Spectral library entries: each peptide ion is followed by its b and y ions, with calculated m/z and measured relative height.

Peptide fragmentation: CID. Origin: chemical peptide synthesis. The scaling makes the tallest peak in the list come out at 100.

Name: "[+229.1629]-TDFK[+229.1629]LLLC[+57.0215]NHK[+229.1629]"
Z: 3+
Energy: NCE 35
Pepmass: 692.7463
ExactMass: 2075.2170
mzs: [257.171, 314.192, 331.218, 376.276, 394.208, 446.245, 450.750, 475.789, 507.292, 513.335, 532.331, 563.834, 588.873, 593.313, 627.378, 645.415, 725.431, 742.463, 782.452, 787.408, 815.997, 850.982, 873.510, 900.492, 950.571, 1013.576, 1063.655, 1126.660, 1176.739, 1289.823, 1563.897]
intensities: [3, 2, 6, 38, 10, 48, 7, 14, 1, 23, 40, 6, 69, 9, 26, 77, 27, 7, 36, 41, 100, 17, 13, 27, 16, 12, 2, 3, 3, 5, 2]
ion: ["y2++", "y3++", "b1", "y1", "y4++", "b2", "y5++", "b4++", "y6++", "y2", "b5++", "y7++", "b6++", "b3", "y3", "b7++", "b8++", "y8++", "b9++", "y4", "y9++", "b10++", "y10++", "y5", "b4", "y6", "b5", "y7", "b6", "b7", "b9"]

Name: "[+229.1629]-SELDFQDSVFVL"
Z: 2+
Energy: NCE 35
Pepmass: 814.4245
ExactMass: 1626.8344
mzs: [378.239, 674.356, 949.483, 1250.610, 1397.679]
intensities: [22, 33, 11, 100, 22]
ion: ["y3", "b4", "b6", "b9", "b10"]

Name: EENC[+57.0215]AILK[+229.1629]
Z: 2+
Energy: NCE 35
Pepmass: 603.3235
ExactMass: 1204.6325
mzs: [259.092, 373.135, 376.276, 417.259, 474.281, 489.360, 533.166, 538.802, 673.481, 717.287, 830.371, 833.512, 947.555]
intensities: [2, 2, 64, 2, 11, 100, 3, 3, 12, 23, 13, 3, 2]
ion: ["b2", "b3", "y1", "y5++", "y6++", "y2", "b4", "y7++", "y4", "b6", "b7", "y5", "y6"]

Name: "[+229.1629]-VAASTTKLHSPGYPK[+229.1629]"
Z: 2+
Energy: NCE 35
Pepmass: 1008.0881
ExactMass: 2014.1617
mzs: [376.276, 444.771, 471.313, 473.328, 569.843, 613.359, 659.393, 661.885, 678.896, 771.927, 772.935, 790.466, 820.454, 843.972, 877.498, 888.535, 1127.641, 1138.678, 1225.710, 1356.784, 1542.848, 1544.863, 1639.901]
intensities: [64, 16, 6, 3, 14, 5, 100, 1, 1, 4, 36, 1, 2, 1, 3, 1, 1, 4, 20, 27, 3, 6, 54]
ion: ["y1", "b7++", "b3", "y2", "b9++", "b10++", "b5", "b11++", "y10++", "b13++", "y12++", "y5", "b14++", "y14++", "y6", "b7", "y8", "b9", "b10", "y10", "b13", "y12", "b14"]

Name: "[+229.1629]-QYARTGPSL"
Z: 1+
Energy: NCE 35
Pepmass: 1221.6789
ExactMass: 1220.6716
mzs: [358.229, 474.256, 521.292, 592.329, 630.357, 701.394, 748.430, 849.478, 864.457, 906.500, 1003.552, 1090.584]
intensities: [25, 5, 65, 65, 10, 17, 86, 26, 38, 35, 9, 100]
ion: ["b1", "y5", "b2", "b3", "y6", "y7", "b4", "b5", "y8", "b6", "b7", "b8"]

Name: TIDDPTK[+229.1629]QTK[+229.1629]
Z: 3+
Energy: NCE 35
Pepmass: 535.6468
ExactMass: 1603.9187
mzs: [188.642, 215.139, 303.195, 330.166, 376.276, 445.193, 477.323, 481.824, 500.779, 564.809, 580.874, 605.382, 615.332, 638.387, 643.293, 695.901]
intensities: [2, 8, 1, 4, 12, 11, 16, 7, 49, 16, 51, 28, 11, 19, 2, 100]
ion: ["y1++", "b2", "y3++", "b3", "y1", "b4", "y2", "y4++", "b7++", "b8++", "y6++", "y3", "b9++", "y7++", "b6", "y8++"]

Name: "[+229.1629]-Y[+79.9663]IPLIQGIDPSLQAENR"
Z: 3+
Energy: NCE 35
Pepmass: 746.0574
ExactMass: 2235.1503
mzs: [245.124, 289.162, 409.212, 418.204, 457.738, 473.200, 489.242, 515.252, 571.794, 586.284, 600.304, 617.300, 664.334, 683.337, 720.876, 730.384, 777.418, 796.421, 817.416, 825.944, 882.486, 909.505, 914.469, 1029.496, 1037.563, 1094.585, 1142.580, 1199.601, 1207.669, 1322.696, 1327.660]
intensities: [2, 5, 1, 8, 32, 60, 49, 21, 14, 23, 46, 33, 71, 16, 97, 49, 2, 100, 11, 8, 9, 74, 72, 66, 21, 11, 7, 15, 12, 16, 4]
ion: ["y4++", "y2", "y7++", "y3", "y8++", "b1", "y4", "y9++", "y10++", "b2", "y11++", "y5", "y12++", "b3", "y13++", "y6", "y14++", "b4", "y7", "y15++", "y16++", "b5", "y8", "y9", "b6", "b7", "y10", "y11", "b8", "b9", "y12"]